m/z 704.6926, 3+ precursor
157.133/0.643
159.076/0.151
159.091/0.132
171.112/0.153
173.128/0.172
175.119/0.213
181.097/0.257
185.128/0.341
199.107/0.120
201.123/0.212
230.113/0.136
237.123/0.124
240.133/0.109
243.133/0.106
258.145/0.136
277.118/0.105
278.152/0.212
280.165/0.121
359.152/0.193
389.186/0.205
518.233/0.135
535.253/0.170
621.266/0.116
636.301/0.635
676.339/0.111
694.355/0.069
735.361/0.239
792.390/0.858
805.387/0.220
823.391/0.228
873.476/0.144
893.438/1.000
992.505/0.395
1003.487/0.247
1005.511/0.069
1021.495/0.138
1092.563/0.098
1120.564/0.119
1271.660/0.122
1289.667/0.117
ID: ALGGTFFEPTVVTGVTQEMK
Confidence: 0.99
Also possible: none close
PTMs: none | Elemental formula: C95H150N22O30S | Theoretical neutral mass: 2111.0609 Da | Matched intensity: 87% | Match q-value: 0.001 | From protein: Succinate-semialdehyde dehydrogenase (gabD-2, Q5LN84) | Position in protein: 383-402 | Species: Ruegeria pomeroyi | Precursor neutral mass: 2111.056 Da | Order not fixed by the main ion series: A1-L2, G3-F7, P9-T10, Q17-E18, M19-K20
Assignments: 278.152 y2 | 535.253 y4 | 636.301 y5 | 735.361 y6 | 792.390 y7 | 893.438 y8 | 992.505 y9 | 1289.667 y12 | 185.128 b2 | 694.355 b7 | 823.391 b8 | 1021.495 b10 | 1120.564 b11 | 389.186 y3-18 | 1271.660 y12-18 | 676.339 b7-18 | 805.387 b8-18 | 1003.487 b10-18 | 157.133 a2 | 1092.563 a11 | 159.076 internal GT | 171.112 internal LG | 173.128 internal TV-28 | 181.097 internal PT-18 | 199.107 internal PT | 201.123 internal TV | 230.113 internal TQ | 240.133 internal VTG-18 | 258.145 internal VTG | 277.118 internal FE | 359.152 internal TQE

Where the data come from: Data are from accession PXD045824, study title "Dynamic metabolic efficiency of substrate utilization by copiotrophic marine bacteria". The study covers Alteromonas macleodii and Ruegeria pomeroyi DSS-3. Recorded for this sample: strain: DSS-3; material: cells; medium: acetate. The proteins underwent trypsin digestion. Acquired on Orbitrap Fusion.